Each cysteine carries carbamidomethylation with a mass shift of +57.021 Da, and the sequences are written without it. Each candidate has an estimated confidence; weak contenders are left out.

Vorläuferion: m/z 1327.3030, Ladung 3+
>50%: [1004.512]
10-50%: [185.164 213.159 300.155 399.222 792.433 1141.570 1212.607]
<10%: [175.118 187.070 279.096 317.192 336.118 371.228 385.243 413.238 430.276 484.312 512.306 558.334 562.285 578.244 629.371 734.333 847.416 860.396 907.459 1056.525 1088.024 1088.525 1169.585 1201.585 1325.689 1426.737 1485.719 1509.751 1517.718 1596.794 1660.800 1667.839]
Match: VIEGLYDGVSTSELDNLAAETAASM[Oxidation]TIAHPDYAQLAAR, probability 99%
Chemical formula: C171H271N45O62S
Calculated monoisotopic mass: 3978.9157 Da
Precursor mass error: -7.2 ppm
Matched intensity: 92%
Cleavages seen: 20 of 37
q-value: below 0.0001
Precursor neutral mass: 3978.887 Da
What each peak is: 175.118 y1, 185.164 a2, 187.070 EG internal, 213.159 b2, 279.096 YD internal, 300.155 IEG internal, 317.192 y3, 336.118 YDG internal, 371.228 a4, 399.222 b4, 413.238 IEGL internal, 430.276 y4, 484.312 a5, 512.306 b5, 558.334 y5, 562.285 y10-18^2, 629.371 y6, 792.433 y7, 847.416 b8, 907.459 y8, 1004.512 y9, 1088.024 y21^2, 1088.525 y21^2 13C, 1141.570 y10, 1169.585 y23-64^2, 1201.585 y23^2, 1212.607 y11, 1325.689 y12, 1426.737 y13, 1485.719 y29-64^2, 1517.718 y29^2, 1660.800 y15, 1667.839 y16-64

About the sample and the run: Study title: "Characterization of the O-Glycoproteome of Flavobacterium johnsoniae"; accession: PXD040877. The analysed material came from Flavobacterium johnsoniae UW101. The sample: strain: UW101; material: soluble fraction; extract: SDS-PAGE gel bands, trypsin digest. Proteolysis: trypsin. These spectra were measured on Orbitrap Fusion Lumos.